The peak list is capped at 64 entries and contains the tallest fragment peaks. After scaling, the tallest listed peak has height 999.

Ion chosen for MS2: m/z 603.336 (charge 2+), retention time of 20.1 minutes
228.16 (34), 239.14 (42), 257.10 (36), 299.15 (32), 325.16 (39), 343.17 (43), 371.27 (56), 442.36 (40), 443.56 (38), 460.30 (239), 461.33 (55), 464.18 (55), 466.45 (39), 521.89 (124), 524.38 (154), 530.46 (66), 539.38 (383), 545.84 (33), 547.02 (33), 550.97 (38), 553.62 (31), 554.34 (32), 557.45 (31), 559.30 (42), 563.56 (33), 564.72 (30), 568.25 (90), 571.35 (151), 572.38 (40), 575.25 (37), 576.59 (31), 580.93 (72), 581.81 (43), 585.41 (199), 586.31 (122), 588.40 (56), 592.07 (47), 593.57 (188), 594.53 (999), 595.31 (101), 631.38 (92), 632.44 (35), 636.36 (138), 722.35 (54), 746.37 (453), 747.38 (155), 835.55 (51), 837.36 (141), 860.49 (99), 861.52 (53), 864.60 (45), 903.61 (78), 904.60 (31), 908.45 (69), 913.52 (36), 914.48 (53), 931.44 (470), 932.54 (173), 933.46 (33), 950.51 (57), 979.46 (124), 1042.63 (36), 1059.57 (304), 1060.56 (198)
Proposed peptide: VRDLFDNAKK - 99%
Mods: none | Theoretical neutral mass: 1204.6564 Da | Matched intensity: 56% | Bonds covered: 8 of 9 | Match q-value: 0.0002 | Protein match: ATP-dependent zinc metalloprotease FtsH (ftsH, A0A0H3KEJ6) | Species: Staphylococcus aureus | Residues the ladder does not order: V1-R2
Fragment assignments: {"a(2)": 228.16, "b(2)-17": 239.14, "a(3)": 343.17, "b(3)": 371.27, "y(4)-18": 442.36, "y(4)": 460.30, "y(4) isotope": 461.33, "y(5)": 575.25, "parent-18(2+)": 594.53, "b(5)": 631.38, "b(5) isotope": 632.44, "y(6)": 722.35, "b(6)": 746.37, "b(6) isotope": 747.38, "y(7)": 835.55, "b(7)": 860.49, "b(7) isotope": 861.52, "b(8)-18": 913.52, "b(8)-17": 914.48, "b(8)": 931.44, "b(8) isotope": 932.54, "y(8)": 950.51, "b(9)-17": 1042.63, "b(9)": 1059.57, "b(9) isotope": 1060.56}

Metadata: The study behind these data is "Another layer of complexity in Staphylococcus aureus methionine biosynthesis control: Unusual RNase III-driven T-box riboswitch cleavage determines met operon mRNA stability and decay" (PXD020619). Species of origin: Staphylococcus aureus subsp. aureus str. Newman. The sample: strain: Newman; material: cells; medium: chemically defined medium without methionine; treatment: methionine addition after methionine deprivation; dose: 10 mM methionine; time: 60 min after methionine addition; method: Orbitrap Elite, label-free. Digestion: trypsin. Precursor fragmentation: CID. Fragments were measured at unit resolution, so match them within 0.5 m/z.